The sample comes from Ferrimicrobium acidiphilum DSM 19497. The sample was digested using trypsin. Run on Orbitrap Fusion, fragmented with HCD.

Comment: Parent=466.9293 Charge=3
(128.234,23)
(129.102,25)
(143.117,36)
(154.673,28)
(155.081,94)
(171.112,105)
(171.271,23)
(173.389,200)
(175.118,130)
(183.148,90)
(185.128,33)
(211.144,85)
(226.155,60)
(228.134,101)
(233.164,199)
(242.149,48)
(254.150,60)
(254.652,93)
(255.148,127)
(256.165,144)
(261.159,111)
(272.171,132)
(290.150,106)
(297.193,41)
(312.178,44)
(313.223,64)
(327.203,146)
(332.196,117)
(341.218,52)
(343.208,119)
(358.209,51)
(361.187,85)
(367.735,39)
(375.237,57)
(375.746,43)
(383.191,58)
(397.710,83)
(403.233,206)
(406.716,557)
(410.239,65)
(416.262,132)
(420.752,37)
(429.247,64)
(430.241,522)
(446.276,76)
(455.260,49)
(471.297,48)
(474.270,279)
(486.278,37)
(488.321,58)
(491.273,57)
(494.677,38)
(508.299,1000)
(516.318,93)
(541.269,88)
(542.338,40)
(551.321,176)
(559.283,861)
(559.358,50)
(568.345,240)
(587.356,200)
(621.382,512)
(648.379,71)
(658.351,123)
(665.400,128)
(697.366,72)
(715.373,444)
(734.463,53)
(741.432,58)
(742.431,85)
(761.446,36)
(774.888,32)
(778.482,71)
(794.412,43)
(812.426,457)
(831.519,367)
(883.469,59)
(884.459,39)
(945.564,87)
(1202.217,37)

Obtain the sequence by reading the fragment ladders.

The neutral mass of the precursor (m/z 466.9293, 3+) is 1397.766 Da.

Series: y; read from: C-terminus; start: water plus a proton (19.018):
y1 175.118: +156.100 = R
y2 272.171: +97.053 = P
y3 343.208: +71.037 = A
y4 430.241: +87.033 = S
y5 559.283: +129.042 = E
y6 658.351: +99.068 = V
y7 715.373: +57.022 = G
y8 812.426: +97.053 = P
y9 883.469: +71.043 = A
Interval from the last y ion to the full peptide (MH+): 515.30 = a gap, left open

b series read N-terminus first; origin at a proton (1.007):
b2 261.159: +260.152 = possibly F + L/I
b3 332.196: +71.037 = A
b4 403.233: +71.037 = A
b5 516.318: +113.085 = L/I
b6 587.356: +71.038 = A
b8 741.432: +154.076 = possibly G + P

What the steps support is <gap 260.152>AALAPGVESAPR; they leave the rest open. Leu and Ile weigh the same, so both are written L.

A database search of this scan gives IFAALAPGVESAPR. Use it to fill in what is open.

The gap of 260.152 is IF, calculated 260.152.
Whole peptide: calculated 1397.767 Da, measured 1397.766.

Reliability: confident
Annotation:
175.118 y1
272.171 y2
343.208 y3
430.241 y4
559.283 y5
658.351 y6
715.373 y7
812.426 y8
406.716 y8++
883.469 y9
261.159 b2
332.196 b3
403.233 b4
516.318 b5
587.356 b6
741.432 b8
255.148 y2-NH3
541.269 y5-H2O
697.366 y7-H2O
794.412 y8-H2O
397.710 y8-H2O++
233.164 a2
375.237 a4
488.321 a5
559.358 a6
155.081 int PG
185.128 int AL
254.150 int PGV
256.165 int AAL
290.150 int FAA
327.203 int AALA
383.191 int PGVE
Likely co-fragmented peptide: IGAVLNPIIPVHR (3+, m/z 466.96): b2 171.112, b3 242.149, y2 312.178, b4 341.218, y4 508.299, b6 568.345, y5 621.382, b7 665.400, y6 734.463, b8 778.482, y7 831.519, y8 945.564